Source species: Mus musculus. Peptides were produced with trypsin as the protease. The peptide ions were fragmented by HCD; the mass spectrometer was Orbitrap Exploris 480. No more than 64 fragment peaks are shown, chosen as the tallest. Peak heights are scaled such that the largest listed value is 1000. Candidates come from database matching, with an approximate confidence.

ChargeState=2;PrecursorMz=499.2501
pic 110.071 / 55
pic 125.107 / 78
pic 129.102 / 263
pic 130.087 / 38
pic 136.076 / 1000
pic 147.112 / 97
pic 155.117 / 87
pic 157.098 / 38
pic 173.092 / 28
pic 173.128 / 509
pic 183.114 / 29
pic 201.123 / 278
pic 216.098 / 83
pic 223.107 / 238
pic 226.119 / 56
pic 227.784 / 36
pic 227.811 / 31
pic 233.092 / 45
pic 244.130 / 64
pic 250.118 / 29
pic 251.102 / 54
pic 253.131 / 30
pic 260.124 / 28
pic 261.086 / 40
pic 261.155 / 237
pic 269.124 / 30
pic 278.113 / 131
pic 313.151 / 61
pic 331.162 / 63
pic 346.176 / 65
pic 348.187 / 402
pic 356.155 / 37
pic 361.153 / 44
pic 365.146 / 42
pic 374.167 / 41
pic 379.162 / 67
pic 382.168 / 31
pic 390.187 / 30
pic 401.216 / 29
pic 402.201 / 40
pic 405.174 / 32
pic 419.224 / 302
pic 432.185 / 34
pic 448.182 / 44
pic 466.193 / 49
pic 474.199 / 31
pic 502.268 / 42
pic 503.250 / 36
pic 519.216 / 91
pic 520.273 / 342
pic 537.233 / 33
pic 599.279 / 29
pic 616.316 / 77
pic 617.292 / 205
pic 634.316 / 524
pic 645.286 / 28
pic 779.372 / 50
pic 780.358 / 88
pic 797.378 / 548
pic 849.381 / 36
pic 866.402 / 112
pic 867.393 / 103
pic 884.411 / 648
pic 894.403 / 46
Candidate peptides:
#1 LSYNTASNK (confidence 0.99)
Mods: none; Share of listed intensity explained: 84%; Backbone bonds with an ion: 8 of 8; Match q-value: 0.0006; Protein: Large ribosomal subunit protein eL34 (Rpl34, Q9D1R9); Location: 11-19; Organism: Mus musculus; Precursor neutral mass: 996.486 Da; Residues the ladder does not order: none
Fragment assignments: Y immonium at 136.076; y8+ at 884.411; y7+ at 797.378; y6+ at 634.316; a2+ at 173.128; y3+ at 348.187; y5+ at 520.273; y4+ at 419.224; b2+ at 201.123; y1-H2O+ at 129.102; int SY-CO at 223.107; y2+ at 261.155; y6-NH3+ at 617.292; int YN at 278.113; y8-H2O+ at 866.402; y1+ at 147.112; y7-NH3+ at 780.358; int NT at 216.098; int YNT at 379.162; b3-H2O+ at 346.176; y2-NH3+ at 244.130; y3-NH3+ at 331.162; int SY at 251.102; y7-H2O+ at 779.372; int SYNT at 466.193; int SY-H2O at 233.092; int SYN at 365.146; int NTAS at 374.167; y4-NH3+ at 402.201; y1-NH3+ at 130.087; y5-NH3+ at 503.250; y7-H2O++ at 390.187; b2-H2O+ at 183.114; int YN-CO at 250.118; y4-H2O+ at 401.216; int TA at 173.092; int TAS at 260.124